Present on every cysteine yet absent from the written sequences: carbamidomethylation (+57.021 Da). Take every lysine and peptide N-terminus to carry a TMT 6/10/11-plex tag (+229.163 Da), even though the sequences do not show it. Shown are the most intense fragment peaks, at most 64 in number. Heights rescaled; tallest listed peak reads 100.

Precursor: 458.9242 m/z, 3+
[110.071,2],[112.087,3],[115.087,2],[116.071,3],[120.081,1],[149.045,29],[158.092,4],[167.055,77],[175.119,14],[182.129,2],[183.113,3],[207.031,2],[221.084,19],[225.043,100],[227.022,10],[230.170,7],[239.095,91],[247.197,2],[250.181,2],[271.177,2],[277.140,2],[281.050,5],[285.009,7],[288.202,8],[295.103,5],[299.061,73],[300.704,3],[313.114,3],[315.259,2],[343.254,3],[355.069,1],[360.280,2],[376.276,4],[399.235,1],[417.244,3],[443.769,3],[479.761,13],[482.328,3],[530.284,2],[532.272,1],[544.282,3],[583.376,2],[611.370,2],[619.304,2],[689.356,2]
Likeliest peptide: LREQSDELR (90%)
Modified residues: only the fixed ones; Chemical formula: C54[13C]4H100N17[15N]O20; Calculated monoisotopic mass: 1373.7466 Da; Matched intensity: 14%; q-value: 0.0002; Source protein: Meiosis-specific nuclear structural protein 1 (CHLRE_17g737100v5, A0A2K3CRG7); Residues: 125-133; Protein's organism: Chlamydomonas reinhardtii; Observed mass: 1373.751 Da
Peaks accounted for: 112.09 (R-NH3 immonium) | 158.09 (y1-NH3) | 175.12 (y1) | 230.17 (cleaved tag) | 250.18 (b2++) | 271.18 (y2-NH3) | 288.20 (y2) | 315.26 (a1) | 343.25 (b1) | 399.24 (y3-H2O) | 417.24 (y3) | 479.76 (b6++) | 482.33 (b2-NH3) | 532.27 (y4) | 544.28 (b7++) | 611.37 (b3-NH3) | 619.30 (y5)

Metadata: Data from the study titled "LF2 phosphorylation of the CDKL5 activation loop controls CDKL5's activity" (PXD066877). Biological source: Chlamydomonas reinhardtii. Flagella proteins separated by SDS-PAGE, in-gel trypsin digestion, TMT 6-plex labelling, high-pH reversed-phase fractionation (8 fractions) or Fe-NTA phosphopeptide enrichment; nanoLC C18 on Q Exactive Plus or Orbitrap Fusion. Sample details: method: TMT 6-plex, Q Exactive Plus. Proteolysis was carried out with trypsin. Fragmentation used: HCD.